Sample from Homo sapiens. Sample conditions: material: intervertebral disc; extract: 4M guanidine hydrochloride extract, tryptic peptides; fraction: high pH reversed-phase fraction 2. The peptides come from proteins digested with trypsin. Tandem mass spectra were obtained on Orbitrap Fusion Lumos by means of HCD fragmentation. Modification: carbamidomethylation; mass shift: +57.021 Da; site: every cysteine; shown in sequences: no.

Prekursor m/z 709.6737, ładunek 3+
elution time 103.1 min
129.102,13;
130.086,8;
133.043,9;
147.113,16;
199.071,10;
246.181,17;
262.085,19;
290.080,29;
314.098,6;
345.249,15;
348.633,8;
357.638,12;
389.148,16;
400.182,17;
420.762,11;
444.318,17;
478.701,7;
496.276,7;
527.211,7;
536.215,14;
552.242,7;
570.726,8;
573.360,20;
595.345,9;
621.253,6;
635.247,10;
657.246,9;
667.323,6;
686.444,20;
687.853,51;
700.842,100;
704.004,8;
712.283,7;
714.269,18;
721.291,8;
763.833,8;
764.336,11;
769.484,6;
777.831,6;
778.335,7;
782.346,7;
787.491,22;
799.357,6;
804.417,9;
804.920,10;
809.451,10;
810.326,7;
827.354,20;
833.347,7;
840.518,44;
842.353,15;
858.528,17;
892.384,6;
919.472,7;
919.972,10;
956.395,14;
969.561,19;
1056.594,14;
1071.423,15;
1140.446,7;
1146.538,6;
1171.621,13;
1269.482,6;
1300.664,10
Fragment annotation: 147.113 (y_1+ +K); 246.181 (y_2+ +V); 345.249 (y_3+ +V); 444.318 (y_4+ +V); 573.360 (y_5+ +E); 686.444 (y_6+ +L); 787.491 (y_7+ +T); 858.528 (y_8+ +A); 1056.594 (y_10+ +S(-h2o)E); 1171.621 (y_11+ +D); 1300.664 (y_12+ +E); 804.417 (y_15++ +HGI); 919.472 (y_17++ +VM); 290.080 (b_2+ +CE); 389.148 (b_3+ +V); 657.246 (b_5+ +MH); 714.269 (b_6+ +G); 357.638 (b_6++); 827.354 (b_7+ +I); 956.395 (b_8+ +E); 478.701 (b_8++); 1071.423 (b_9+ +D); 536.215 (b_9++); 1140.446 (b_10+ +S(-h2o)); 570.726 (b_10++); 1269.482 (b_11+ +E); 635.247 (b_11++); 721.291 (b_13++ +AT); 777.831 (b_14++ +L); 842.353 (b_15++ +E); 129.102 (y_1-H2O+); 130.086 (y_1-NH3+); 769.484 (y_7-H2O+); 840.518 (y_8-H2O+); 420.762 (y_8-H2O++); 969.561 (y_9-H2O+); 348.633 (b_6-H2O++); 527.211 (b_9-H2O++); 712.283 (b_13-H2O++); 833.347 (b_15-H2O++); 133.043 (a_1+); 262.085 (a_2+); 799.357 (a_7+); 704.004 (parent-NH3+++); 199.071 (S(-h2o)E internal); 314.098 (EDS(-h2o) internal); 778.335 (b_14++ 13C); 804.920 (y_15++ 13C); 919.972 (y_17++ 13C)
Peptide matches:
1. CEVMHGIEDS(-h2o)EATLEVVVK [65%]
2. CEVMHGIEDSE(-h2o)ATLEVVVK [25%]
The fragments leave the site open.
From protein: Aggrecan core protein (ACAN, P16112) | Neutral mass: 2125.999 Da